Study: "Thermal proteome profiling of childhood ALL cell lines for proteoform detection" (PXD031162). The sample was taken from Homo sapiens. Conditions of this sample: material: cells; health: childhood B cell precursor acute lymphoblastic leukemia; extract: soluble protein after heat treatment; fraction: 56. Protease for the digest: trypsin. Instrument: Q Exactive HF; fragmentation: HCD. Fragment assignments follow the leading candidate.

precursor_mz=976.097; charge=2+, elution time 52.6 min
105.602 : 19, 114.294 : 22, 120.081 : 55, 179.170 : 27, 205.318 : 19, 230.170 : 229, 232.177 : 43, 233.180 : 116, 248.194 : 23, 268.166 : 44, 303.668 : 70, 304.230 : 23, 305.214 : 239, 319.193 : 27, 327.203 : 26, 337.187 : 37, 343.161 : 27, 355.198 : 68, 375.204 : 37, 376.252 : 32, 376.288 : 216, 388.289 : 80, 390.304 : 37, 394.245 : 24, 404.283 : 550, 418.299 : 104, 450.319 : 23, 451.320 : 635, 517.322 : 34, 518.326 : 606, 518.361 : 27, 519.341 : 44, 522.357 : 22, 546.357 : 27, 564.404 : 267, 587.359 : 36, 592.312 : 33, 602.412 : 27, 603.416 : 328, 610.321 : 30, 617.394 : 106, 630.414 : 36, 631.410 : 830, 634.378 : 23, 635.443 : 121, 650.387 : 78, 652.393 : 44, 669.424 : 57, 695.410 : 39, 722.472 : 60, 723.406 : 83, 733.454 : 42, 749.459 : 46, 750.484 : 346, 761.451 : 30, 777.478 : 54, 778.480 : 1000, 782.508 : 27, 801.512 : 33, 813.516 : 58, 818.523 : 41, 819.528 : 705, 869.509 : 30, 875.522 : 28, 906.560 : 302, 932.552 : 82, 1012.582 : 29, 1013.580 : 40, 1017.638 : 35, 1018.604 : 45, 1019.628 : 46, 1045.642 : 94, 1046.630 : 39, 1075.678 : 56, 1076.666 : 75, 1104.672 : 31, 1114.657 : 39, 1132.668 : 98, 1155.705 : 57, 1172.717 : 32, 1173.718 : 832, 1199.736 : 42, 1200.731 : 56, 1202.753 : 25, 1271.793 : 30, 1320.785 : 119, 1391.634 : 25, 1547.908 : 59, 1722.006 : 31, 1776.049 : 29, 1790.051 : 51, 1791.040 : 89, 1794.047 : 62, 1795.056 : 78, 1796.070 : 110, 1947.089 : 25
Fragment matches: 451.32 [y1 +K[TMTpro]], 564.40 [y2 +L], 635.44 [y3 +A], 722.47 [y4 +S], 819.53 [y5 +P], 906.56 [y6 +S], 1076.67 [y8 +GL], 1173.72 [y9 +P], 587.36 [y9^2+], 1320.79 [y10 +F], 1547.91 [y12 +NL], 404.28 [b1 +[TMTpro]-V], 518.33 [b2 +N], 631.41 [b3 +L], 778.48 [b4 +F], 932.55 [b6 +PG], 1045.64 [b7 +L], 1132.67 [b8 +S], 801.51 [y5-18], 1155.71 [y9-18], 761.45 [b4-17], 1114.66 [b8-18], 376.29 [a1], 603.42 [a3], 750.48 [a4], 1017.64 [a7], 1104.67 [a8], 268.17 [int PGL], 343.16 [int SPSA], 355.20 [int PGLS], 375.20 [int NLF], 120.08 [imm(F)], 305.21 [intact tag]
Best hit: [TMTpro]-VNLFPGLSPSALK[TMTpro]
Estimated confidence: almost certain, 99%
Mods: a TMTpro tag on the N-terminus and a TMTpro tag on K13
Molecular formula: C79[13C]14H153N17[15N]4O23
Theoretical neutral mass: 1950.1799 Da
Intensity explained: 73%
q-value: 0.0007
Protein: 182 kDa tankyrase-1-binding protein (TNKS1BP1, Q9C0C2)
Location: 1645-1657
Protein's organism: Homo sapiens
Precursor neutral mass: 1950.179 Da